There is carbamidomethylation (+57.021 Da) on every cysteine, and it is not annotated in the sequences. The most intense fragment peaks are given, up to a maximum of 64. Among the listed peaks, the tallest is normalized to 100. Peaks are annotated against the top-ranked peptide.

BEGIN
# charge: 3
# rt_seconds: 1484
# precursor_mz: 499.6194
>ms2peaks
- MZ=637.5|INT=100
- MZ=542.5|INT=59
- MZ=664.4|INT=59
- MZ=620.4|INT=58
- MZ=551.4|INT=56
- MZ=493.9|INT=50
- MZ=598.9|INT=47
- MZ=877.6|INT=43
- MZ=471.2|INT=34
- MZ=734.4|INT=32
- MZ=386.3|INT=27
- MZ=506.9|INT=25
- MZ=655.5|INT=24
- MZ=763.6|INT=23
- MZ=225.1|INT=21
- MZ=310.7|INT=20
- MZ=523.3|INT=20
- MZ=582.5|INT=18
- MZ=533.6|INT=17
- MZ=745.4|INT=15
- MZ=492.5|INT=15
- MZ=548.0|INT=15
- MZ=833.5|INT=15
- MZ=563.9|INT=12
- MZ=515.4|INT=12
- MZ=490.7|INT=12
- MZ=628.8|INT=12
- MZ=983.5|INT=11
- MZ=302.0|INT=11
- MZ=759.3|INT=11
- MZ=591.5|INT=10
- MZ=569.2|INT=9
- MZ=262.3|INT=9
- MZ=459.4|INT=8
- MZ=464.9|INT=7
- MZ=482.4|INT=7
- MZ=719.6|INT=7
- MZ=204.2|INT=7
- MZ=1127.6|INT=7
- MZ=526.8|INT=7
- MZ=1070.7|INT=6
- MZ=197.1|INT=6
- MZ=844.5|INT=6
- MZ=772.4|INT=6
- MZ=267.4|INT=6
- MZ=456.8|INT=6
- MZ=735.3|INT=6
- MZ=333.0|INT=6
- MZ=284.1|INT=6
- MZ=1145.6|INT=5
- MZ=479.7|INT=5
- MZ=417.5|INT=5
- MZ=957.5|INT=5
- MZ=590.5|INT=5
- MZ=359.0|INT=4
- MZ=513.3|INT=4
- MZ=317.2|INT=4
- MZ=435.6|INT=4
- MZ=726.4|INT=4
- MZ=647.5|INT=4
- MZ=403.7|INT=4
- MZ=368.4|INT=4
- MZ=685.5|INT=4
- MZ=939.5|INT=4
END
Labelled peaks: [(386.3, "y4"), (523.3, "y5"), (262.3, "y5++"), (620.4, "y6"), (310.7, "y6++"), (734.4, "y7"), (833.5, "y8"), (417.5, "y8++"), (551.4, "b5"), (664.4, "b6"), (763.6, "b7"), (877.6, "b8"), (493.9, "parent-H2O+++"), (735.3, "y7 isotope")]
Proposed peptide: RPSPLIVNPHGGPR
Estimated confidence: 90%
Modified residues: none
Chemical formula: C66H109N23O17
Bonds covered: 6 of 13
Observed mass: 1495.836 Da

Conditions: The sample: run type: fraction series; organism: Candidatus Nanohaloarchaeum antarcticus with Halorubrum lacusprofundi (enrichment co-culture); material: cells (whole cell protein extract); extract: SDS-PAGE gel slice, in-gel trypsin digest; fraction: gel slice 95-175 kDa. The digest was prepared with trypsin. Recorded on Orbitrap Fusion Lumos. Fragments were measured at unit resolution, so match them within 0.5 m/z.